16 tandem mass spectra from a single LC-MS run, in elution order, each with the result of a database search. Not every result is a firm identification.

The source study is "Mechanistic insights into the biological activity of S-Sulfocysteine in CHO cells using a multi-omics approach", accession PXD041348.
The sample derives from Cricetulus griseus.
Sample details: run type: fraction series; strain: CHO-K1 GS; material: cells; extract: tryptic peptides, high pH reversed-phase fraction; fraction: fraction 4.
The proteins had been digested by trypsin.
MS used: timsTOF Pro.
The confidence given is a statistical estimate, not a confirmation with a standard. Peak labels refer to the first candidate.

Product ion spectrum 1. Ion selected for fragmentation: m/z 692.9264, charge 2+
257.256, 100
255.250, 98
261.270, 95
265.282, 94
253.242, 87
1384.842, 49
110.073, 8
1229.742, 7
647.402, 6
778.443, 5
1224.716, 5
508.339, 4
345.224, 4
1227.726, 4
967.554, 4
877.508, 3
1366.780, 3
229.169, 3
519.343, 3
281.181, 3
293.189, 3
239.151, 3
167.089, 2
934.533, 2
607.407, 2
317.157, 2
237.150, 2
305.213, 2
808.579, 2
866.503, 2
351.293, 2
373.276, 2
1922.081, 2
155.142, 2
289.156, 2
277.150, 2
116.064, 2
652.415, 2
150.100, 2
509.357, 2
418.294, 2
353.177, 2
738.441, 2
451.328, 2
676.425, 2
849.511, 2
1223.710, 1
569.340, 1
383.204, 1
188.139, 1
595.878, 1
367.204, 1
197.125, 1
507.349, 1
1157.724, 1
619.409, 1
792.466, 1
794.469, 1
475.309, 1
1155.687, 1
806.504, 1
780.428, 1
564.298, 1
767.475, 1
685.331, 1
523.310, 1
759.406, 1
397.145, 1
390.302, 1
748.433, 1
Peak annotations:
tag ion: 305.213
a(1): 390.302
b(1): 418.294
y(2): 508.339
b(2): 519.343
y(3): 607.407
a(3): 619.409
b(3): 647.402
y(4): 738.441
b(4): 778.443
a(5): 849.511
y(5): 866.503
b(5): 877.508
b(6): 934.533
y(6): 967.554
precursor: 1384.842
First choice: [+304.2071]-LTQMVGK[+304.2071]
Confidence: 90%
Monoisotopic mass: 1383.8405 Da
Bond coverage: 6 of 6
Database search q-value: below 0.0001

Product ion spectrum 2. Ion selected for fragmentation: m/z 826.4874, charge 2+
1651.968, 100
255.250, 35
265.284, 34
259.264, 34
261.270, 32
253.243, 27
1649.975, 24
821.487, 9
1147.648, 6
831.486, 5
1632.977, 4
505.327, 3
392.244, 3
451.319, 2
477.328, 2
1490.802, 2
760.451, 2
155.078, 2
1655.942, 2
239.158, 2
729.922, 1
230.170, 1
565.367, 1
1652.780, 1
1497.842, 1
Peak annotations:
b(1): 392.244
y(1): 451.319
a(2): 477.328
b(2): 505.327
b(5): 760.451
y(4): 821.487
b(6): 831.486
y(8): 1147.648
precursor: 1651.968
First choice: [+304.2071]-SLPGTAPC[+57.0215]LK[+304.2071]
Confidence: 90%
Monoisotopic mass: 1650.9624 Da
Bond coverage: 5 of 9
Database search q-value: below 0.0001

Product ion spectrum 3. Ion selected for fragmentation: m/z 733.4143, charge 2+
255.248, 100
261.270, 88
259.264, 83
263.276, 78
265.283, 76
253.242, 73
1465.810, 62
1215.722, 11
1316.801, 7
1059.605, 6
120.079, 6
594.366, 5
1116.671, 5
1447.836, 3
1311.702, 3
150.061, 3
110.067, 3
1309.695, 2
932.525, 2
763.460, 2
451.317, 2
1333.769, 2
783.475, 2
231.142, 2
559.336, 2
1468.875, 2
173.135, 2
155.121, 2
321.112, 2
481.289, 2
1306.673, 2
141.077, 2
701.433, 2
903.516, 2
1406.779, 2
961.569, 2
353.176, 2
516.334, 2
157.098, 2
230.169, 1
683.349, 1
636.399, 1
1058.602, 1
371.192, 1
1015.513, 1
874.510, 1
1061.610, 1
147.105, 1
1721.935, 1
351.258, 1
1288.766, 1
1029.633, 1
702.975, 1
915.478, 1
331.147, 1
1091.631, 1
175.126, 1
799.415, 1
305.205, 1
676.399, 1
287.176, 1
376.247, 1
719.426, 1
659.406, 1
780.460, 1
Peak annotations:
F immonium: 120.079
b(1): 376.247
y(1): 451.317
y(3): 636.399
b(3): 683.349
y(4): 783.475
b(6): 1015.513
precursor: 1465.810
First choice: [+304.2071]-AFC[+57.0215]FANK[+304.2071]
Confidence: 90%
Monoisotopic mass: 1464.8045 Da
Bond coverage: 4 of 6
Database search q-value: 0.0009

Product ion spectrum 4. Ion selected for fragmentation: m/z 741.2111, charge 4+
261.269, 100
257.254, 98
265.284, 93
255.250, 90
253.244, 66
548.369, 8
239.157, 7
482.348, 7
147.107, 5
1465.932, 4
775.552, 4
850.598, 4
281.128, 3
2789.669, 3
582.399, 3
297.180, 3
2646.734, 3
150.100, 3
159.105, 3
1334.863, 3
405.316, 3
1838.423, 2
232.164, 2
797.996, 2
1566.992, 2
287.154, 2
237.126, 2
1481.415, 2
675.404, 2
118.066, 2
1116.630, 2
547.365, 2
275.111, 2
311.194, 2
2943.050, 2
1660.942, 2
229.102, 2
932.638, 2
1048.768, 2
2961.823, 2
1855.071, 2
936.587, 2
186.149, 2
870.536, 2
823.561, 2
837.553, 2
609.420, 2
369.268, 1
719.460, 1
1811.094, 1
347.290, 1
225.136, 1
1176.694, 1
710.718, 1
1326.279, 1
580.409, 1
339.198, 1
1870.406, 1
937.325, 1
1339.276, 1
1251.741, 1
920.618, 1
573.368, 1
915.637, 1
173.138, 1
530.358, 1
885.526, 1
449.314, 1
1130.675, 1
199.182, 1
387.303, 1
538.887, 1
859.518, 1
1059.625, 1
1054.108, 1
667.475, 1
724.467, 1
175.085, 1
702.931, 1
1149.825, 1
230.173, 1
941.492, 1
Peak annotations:
b(1)(2+): 369.268
b(3)(2+): 482.348
b(4)(2+): 538.887
y(2): 548.369
b(5)-18(2+): 580.409
b(6)-17(2+): 609.420
b(8)-17(2+): 724.467
b(2): 850.598
b(10)(2+): 870.536
precursor(2+): 1481.415
precursor: 2961.823
First choice: [+304.2071]-K[+304.2071]LLITGTEQFNQK[+304.2071]PK[+304.2071]
Confidence: 90%
Monoisotopic mass: 2960.8169 Da
Bond coverage: 6 of 14
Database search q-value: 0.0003

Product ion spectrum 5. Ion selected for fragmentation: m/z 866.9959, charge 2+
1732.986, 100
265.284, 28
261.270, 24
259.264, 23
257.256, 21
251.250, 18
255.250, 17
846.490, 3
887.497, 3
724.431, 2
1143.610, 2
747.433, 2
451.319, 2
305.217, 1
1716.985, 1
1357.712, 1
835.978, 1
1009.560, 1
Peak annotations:
y(1): 451.319
y(3): 724.431
b(5): 747.433
b(6): 846.490
y(4): 887.497
b(7): 1009.560
precursor: 1732.986
First choice: [+304.2071]-GSGQLVYSWK[+304.2071]
Confidence: 90%
Monoisotopic mass: 1731.9805 Da
Bond coverage: 4 of 9
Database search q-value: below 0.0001

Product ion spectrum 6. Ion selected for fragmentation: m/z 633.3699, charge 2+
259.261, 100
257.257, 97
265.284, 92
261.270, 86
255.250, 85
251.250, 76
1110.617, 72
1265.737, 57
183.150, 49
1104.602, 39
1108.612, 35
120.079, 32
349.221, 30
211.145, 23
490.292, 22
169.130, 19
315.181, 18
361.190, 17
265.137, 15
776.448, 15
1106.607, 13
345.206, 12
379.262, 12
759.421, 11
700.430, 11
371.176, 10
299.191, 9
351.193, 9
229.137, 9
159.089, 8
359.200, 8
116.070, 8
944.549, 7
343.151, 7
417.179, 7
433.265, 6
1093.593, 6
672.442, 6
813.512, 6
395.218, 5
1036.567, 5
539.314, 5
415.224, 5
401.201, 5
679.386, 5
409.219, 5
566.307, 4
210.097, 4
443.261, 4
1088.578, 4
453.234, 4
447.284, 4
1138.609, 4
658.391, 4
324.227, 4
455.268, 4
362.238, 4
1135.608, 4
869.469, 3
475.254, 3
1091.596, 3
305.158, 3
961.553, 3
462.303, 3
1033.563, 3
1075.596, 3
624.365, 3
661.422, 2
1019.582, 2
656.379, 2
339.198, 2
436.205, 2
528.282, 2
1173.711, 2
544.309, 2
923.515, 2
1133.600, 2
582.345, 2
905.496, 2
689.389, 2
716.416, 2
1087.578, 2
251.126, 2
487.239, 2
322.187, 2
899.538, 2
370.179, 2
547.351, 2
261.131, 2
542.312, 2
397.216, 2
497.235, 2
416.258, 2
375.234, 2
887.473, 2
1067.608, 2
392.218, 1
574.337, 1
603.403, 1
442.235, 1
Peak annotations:
F immonium: 120.079
y(2)-17: 305.158
y(2): 322.187
b(1): 362.238
y(3)-17: 436.205
y(3): 453.234
a(2): 462.303
b(2): 490.292
y(4): 566.307
precursor-18(2+): 624.365
y(5): 679.386
b(4): 700.430
y(6)-17: 759.421
y(6): 776.448
b(5): 813.512
y(7)-17: 887.473
b(6): 944.549
precursor: 1265.737
First choice: [+304.2071]-GQPLLMFR
Confidence: 90%
Monoisotopic mass: 1264.7287 Da
Bond coverage: 6 of 7
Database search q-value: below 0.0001
Source protein: D-3-phosphoglycerate dehydrogenase (Phgdh, G3HP75)
Protein's organism: Cricetulus griseus

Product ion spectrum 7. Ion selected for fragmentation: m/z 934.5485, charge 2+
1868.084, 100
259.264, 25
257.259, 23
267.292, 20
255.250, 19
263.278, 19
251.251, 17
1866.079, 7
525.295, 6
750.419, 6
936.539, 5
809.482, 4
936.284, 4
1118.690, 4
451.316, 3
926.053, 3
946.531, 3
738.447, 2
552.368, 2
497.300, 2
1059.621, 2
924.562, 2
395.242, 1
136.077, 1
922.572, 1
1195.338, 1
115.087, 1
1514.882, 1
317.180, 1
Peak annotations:
Y immonium: 136.077
y(1): 451.316
a(2): 497.300
b(2): 525.295
y(2): 552.368
y(3): 738.447
b(4): 750.419
y(4): 809.482
y(5): 922.572
precursor-17(2+): 926.053
b(6): 946.531
b(7): 1059.621
y(7): 1118.690
precursor: 1868.084
First choice: [+304.2071]-GYPQPVIAWTK[+304.2071]
Confidence: 90%
Monoisotopic mass: 1867.0853 Da
Bond coverage: 7 of 10
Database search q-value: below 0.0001
Source protein: Peroxidasin (Pxdn, G3HBI1)
Protein's organism: Cricetulus griseus

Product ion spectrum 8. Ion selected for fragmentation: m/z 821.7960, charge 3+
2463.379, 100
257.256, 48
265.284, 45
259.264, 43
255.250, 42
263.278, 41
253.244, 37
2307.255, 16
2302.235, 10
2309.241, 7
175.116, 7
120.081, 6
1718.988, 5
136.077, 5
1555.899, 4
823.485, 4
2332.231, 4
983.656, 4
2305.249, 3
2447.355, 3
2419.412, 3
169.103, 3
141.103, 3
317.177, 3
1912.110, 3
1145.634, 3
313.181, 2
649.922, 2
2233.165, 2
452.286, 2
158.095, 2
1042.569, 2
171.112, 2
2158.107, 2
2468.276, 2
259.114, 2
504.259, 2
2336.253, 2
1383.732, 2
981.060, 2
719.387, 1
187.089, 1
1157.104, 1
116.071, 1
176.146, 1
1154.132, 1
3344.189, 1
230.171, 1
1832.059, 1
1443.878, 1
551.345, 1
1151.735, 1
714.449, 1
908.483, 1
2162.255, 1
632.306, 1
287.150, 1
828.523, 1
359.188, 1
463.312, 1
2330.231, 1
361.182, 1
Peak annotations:
F immonium: 120.081
Y immonium: 136.077
y(1)-17: 158.095
y(1): 175.116
b(1): 452.286
y(4): 504.259
b(2): 551.345
y(5): 632.306
b(6)(2+): 649.922
y(7): 908.483
b(3): 983.656
b(5): 1151.735
b(8): 1555.899
b(9): 1718.988
b(10): 1832.059
precursor: 2463.379
First choice: [+304.2071]-FVK[+304.2071]PAFEQYIQPTMR
Confidence: 90%
Monoisotopic mass: 2462.3641 Da
Bond coverage: 10 of 14
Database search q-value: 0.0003

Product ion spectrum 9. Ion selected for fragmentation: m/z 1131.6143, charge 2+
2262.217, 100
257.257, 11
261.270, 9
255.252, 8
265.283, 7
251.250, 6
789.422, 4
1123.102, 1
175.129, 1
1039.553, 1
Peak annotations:
y(7): 789.422
precursor-17(2+): 1123.102
precursor: 2262.217
First choice: [+304.2071]-LVQAAQMLQADPYSVPAR
Confidence: 60%

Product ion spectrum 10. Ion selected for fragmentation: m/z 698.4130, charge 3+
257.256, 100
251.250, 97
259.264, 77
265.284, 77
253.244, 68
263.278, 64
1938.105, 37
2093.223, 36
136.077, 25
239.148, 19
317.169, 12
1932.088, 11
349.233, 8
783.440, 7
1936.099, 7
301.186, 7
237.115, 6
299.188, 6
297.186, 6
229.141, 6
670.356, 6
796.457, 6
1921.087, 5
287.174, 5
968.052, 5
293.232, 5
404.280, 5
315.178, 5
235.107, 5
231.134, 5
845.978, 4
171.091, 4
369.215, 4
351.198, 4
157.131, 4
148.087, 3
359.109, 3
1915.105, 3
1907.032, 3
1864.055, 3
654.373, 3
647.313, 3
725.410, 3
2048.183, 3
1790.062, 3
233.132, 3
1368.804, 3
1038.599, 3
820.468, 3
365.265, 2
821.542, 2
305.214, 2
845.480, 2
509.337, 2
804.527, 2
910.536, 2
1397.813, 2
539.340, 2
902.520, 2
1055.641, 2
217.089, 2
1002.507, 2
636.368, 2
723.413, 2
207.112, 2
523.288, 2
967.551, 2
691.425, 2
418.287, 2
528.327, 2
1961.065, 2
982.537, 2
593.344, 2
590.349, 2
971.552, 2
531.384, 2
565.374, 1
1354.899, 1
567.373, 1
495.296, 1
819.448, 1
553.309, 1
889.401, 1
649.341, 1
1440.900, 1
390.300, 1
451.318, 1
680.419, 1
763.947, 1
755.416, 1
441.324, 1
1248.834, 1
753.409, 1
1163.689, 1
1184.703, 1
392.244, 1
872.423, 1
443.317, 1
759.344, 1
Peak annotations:
Y immonium: 136.077
tag ion: 305.214
b(1): 404.280
y(6)(2+): 528.327
a(2): 539.340
b(3)-18: 636.368
b(3): 654.373
y(3)-17: 691.425
b(4): 725.410
y(11)-17(2+): 755.416
y(11)(2+): 763.947
b(5): 796.457
y(4)-17: 804.527
y(4): 821.542
y(12)(2+): 845.480
y(12)(2+) 13C: 845.978
b(7): 1038.599
y(6): 1055.641
y(7): 1184.703
y(9): 1368.804
precursor: 2093.223
First choice: [+304.2071]-VYSAALESFLTK[+304.2071]R
Confidence: 90%
Monoisotopic mass: 2092.2178 Da
Bond coverage: 8 of 12
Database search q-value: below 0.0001

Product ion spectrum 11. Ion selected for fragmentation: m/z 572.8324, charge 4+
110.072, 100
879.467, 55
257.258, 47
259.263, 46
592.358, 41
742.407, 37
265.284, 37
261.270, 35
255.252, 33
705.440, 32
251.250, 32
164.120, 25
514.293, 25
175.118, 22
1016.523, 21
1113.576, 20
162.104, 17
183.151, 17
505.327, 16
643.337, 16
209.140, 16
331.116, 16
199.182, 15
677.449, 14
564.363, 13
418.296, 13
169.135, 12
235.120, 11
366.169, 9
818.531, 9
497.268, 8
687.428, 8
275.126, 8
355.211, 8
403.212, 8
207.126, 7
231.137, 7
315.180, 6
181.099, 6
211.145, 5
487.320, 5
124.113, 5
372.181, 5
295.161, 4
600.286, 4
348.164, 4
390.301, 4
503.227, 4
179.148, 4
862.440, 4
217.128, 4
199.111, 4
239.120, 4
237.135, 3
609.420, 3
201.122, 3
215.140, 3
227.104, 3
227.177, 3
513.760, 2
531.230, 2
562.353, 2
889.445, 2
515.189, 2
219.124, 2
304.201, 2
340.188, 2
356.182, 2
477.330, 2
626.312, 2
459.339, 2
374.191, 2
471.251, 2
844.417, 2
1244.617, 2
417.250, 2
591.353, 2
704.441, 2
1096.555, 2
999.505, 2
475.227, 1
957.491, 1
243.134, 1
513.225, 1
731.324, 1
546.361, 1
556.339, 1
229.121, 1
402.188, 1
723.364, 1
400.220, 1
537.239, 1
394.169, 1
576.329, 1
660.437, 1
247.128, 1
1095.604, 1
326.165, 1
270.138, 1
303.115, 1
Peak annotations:
H immonium: 110.072
y(1): 175.118
internal-SL: 201.122
internal-HV-28: 209.140
internal-PL: 211.145
internal-LE-28: 215.140
internal-PH: 235.120
internal-HV: 237.135
internal-LE: 243.134
internal-HH-28: 247.128
internal-HH: 275.126
internal-EPL: 340.188
internal-HHV: 374.191
a(1): 390.301
y(3)-17: 400.220
y(3): 417.250
b(1): 418.296
a(2): 477.330
b(2)-18: 487.320
y(4)-17: 497.268
b(2): 505.327
y(4): 514.293
a(3): 564.363
b(3): 592.358
internal-PHHVE: 600.286
y(5)-17: 626.312
y(5): 643.337
a(4): 677.449
b(4)-18: 687.428
b(4): 705.440
y(6): 742.407
b(5): 818.531
y(7)-17: 862.440
y(7): 879.467
y(8)-17: 999.505
y(8): 1016.523
y(9)-17: 1096.555
y(9): 1113.576
y(10): 1244.617
First choice: [+304.2071]-LSSLIILMPHHVEPLER
Confidence: 99%
Monoisotopic mass: 2287.3047 Da
Bond coverage: 14 of 16
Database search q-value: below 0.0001

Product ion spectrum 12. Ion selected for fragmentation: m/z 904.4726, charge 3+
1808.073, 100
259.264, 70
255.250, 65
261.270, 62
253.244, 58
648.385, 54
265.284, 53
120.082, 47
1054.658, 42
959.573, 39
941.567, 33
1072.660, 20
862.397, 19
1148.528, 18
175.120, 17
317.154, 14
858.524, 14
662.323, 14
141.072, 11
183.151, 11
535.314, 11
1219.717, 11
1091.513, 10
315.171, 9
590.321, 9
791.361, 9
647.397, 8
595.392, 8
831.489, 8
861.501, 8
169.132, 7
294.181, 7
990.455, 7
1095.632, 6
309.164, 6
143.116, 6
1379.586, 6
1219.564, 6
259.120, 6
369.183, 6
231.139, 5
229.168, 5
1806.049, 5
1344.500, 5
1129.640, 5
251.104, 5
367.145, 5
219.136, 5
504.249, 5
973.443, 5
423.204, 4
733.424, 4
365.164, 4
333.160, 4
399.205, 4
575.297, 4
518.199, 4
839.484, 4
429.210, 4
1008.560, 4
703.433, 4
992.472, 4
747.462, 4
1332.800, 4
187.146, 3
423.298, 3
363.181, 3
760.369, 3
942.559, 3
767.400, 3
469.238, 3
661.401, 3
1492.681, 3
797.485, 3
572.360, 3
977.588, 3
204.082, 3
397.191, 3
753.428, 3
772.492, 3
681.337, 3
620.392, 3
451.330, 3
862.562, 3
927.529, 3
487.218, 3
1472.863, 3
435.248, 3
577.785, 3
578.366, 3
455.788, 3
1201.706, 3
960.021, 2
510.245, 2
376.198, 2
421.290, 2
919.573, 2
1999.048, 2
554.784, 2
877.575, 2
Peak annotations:
F immonium: 120.082
y(1): 175.120
y(3): 376.198
y(4)-17: 487.218
y(4): 504.249
b(2): 535.314
y(5): 575.297
a(3): 620.392
b(3): 648.385
y(6): 662.323
y(7): 791.361
b(5): 858.524
y(8): 862.397
b(6)-18: 941.567
b(6): 959.573
y(9)-17: 973.443
y(9): 990.455
b(7)-18: 1054.658
b(7): 1072.660
y(10): 1091.513
y(11): 1148.528
b(8)-18: 1201.706
y(12): 1219.564
b(8): 1219.717
b(9): 1332.800
y(13): 1379.586
y(14): 1492.681
First choice: [+304.2071]-TELPLTLFLC[+57.0215]AGTQAESAQSNR
Confidence: 99%
Monoisotopic mass: 2710.3921 Da
Bond coverage: 18 of 21
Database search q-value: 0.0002

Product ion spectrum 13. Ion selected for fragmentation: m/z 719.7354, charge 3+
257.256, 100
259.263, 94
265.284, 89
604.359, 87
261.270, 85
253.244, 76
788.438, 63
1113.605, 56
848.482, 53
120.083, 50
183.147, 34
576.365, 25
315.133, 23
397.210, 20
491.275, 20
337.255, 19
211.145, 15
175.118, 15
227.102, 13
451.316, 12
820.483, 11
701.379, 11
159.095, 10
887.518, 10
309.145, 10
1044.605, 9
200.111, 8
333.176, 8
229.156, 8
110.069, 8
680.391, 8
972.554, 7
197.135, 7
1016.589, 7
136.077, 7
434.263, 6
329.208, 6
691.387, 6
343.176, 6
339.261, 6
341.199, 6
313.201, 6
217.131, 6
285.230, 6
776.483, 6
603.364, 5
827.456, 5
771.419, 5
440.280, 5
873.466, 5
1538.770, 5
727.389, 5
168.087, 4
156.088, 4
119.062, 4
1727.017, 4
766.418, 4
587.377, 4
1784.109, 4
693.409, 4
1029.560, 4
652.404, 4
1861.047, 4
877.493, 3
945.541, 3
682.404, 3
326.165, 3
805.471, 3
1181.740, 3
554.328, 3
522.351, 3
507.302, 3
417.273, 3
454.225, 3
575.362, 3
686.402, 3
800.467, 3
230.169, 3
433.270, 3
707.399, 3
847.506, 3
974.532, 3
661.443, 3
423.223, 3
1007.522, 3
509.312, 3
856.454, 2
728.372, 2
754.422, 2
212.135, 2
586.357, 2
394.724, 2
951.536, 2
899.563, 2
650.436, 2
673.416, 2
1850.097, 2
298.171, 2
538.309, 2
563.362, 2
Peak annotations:
F immonium: 120.083
y(1): 175.118
y(3)-17: 343.176
y(7)(2+): 394.724
internal-PVPE: 423.223
b(1): 434.263
b(2): 491.275
a(3): 576.365
b(3)-18: 586.357
b(3): 604.359
y(6): 691.387
y(7)-17: 771.419
y(7): 788.438
a(5): 820.483
b(5): 848.482
y(8): 887.518
b(6): 945.541
b(7): 1044.605
y(10): 1113.605
First choice: [+304.2071]-EGIPFPVPEVPLAFQGR
Confidence: 99%
Monoisotopic mass: 2156.1955 Da
Bond coverage: 10 of 16
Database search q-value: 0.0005
Source protein: Interferon-induced 35 kDa protein-like (Ifi35, G3HM02)
Protein's organism: Cricetulus griseus

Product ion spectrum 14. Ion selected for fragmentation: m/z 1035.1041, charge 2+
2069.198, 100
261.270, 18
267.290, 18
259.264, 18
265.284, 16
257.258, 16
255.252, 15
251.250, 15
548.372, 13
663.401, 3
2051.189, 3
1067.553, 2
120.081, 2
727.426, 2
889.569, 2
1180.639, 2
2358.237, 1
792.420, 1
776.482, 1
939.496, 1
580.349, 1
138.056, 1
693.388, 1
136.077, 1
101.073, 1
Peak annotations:
F immonium: 120.081
y(2): 548.372
y(3): 663.401
y(4): 776.482
b(4): 792.420
y(5): 889.569
b(5): 939.496
b(6): 1067.553
b(7): 1180.639
precursor: 2069.198
First choice: [+304.2071]-VEQMFQILLDPK[+304.2071]
Confidence: 90%
Monoisotopic mass: 2068.1888 Da
Bond coverage: 7 of 11
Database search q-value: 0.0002

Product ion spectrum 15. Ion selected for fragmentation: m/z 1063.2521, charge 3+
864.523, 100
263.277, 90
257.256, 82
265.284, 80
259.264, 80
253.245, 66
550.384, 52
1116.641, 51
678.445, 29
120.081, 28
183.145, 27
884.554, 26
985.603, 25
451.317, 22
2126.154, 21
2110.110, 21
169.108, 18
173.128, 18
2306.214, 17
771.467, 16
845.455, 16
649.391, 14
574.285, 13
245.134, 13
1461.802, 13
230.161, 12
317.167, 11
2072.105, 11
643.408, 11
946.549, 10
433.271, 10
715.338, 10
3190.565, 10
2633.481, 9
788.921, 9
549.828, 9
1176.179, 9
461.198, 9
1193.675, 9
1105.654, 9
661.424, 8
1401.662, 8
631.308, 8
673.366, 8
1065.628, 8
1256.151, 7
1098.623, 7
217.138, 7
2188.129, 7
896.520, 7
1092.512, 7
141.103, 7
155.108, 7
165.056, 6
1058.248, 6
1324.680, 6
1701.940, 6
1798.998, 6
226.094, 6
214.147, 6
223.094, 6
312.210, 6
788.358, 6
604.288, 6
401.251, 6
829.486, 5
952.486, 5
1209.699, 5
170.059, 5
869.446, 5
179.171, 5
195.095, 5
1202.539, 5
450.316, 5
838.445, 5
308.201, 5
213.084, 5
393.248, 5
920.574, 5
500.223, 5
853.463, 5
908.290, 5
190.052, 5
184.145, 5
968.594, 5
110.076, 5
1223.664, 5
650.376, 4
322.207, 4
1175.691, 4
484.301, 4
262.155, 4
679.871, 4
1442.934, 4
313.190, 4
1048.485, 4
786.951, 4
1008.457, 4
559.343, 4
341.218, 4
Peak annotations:
F immonium: 120.081
b(1): 433.271
y(1): 451.317
internal-PFTD: 461.198
y(2): 550.384
internal-PFTDI: 574.285
internal-PFTDIG: 631.308
b(3): 643.408
y(3)-17: 661.424
y(3): 678.445
b(4): 771.467
y(4): 864.523
b(5): 884.554
b(6): 985.603
b(7)-18: 1098.623
b(7): 1116.641
y(7)-18: 1175.691
y(7): 1193.675
b(10): 1461.802
y(15): 2072.105
b(18)-18: 2306.214
First choice: [+304.2071]-QPIQITMPFTDIGTFETVWQVK[+304.2071]
Confidence: 99%
Monoisotopic mass: 3186.7284 Da
Bond coverage: 12 of 21
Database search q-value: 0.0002
Source protein: CB1 cannabinoid receptor-interacting protein 1 (Cnrip1, G3HEF9)
Protein's organism: Cricetulus griseus

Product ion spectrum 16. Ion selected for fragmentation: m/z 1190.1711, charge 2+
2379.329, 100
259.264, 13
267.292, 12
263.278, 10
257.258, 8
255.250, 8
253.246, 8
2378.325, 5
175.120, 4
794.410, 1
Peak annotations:
y(1): 175.120
b(4): 794.410
precursor: 2379.329
First choice: [+304.2071]-C[+57.0215]TEVIQTFGPSLLDILLR
Confidence: 60%